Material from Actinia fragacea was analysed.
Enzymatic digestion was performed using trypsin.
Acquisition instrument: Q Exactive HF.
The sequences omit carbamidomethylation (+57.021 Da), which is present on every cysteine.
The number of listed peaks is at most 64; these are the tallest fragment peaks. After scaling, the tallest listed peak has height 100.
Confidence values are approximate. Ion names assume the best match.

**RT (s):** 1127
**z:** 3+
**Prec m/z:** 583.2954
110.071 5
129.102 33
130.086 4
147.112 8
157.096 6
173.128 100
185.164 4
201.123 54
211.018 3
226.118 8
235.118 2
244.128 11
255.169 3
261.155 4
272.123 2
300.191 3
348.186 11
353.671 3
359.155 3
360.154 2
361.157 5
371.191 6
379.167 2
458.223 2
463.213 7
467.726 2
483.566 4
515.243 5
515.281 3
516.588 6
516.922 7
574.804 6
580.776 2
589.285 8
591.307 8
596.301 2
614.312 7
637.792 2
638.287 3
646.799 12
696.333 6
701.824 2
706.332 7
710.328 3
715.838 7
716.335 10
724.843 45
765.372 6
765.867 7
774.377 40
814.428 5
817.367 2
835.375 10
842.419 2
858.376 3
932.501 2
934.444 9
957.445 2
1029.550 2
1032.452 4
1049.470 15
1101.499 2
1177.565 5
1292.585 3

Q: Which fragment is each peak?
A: 147.112: y1 +K, 261.155: y2 +N, 348.186: y3 +S, 463.213: y4 +D, 591.307: y5 +K, 706.332: y6 +D, 353.671: y6++, 835.375: y7 +E, 934.444: y8 +V, 467.726: y8++, 1049.470: y9 +D, 1177.565: y10 +K, 589.285: y10++, 1292.585: y11 +D, 646.799: y11++, 696.333: y12++ +V, 724.843: y13++ +G, 483.566: y13+++, 774.377: y14++ +V, 516.588: y14+++, 201.123: b2 +SL, 300.191: b3 +V, 814.428: b8, 129.102: y1-H2O, 130.086: y1-NH3, 244.128: y2-NH3, 817.367: y7-H2O, 1032.452: y9-NH3, 580.776: y10-NH3++, 637.792: y11-H2O++, 638.287: y11-NH3++, 715.838: y13-H2O++, 716.335: y13-NH3++, 765.372: y14-H2O++, 765.867: y14-NH3++, 173.128: a2, 157.096: int. VG, 272.123: int. GVD, 359.155: int. DKD, 371.191: int. VGVD, 458.223: int. VDKD, 516.922: y14+++ isotope

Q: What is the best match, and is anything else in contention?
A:
1) SLVGVDKDVEDKDSNK (prob. 99%)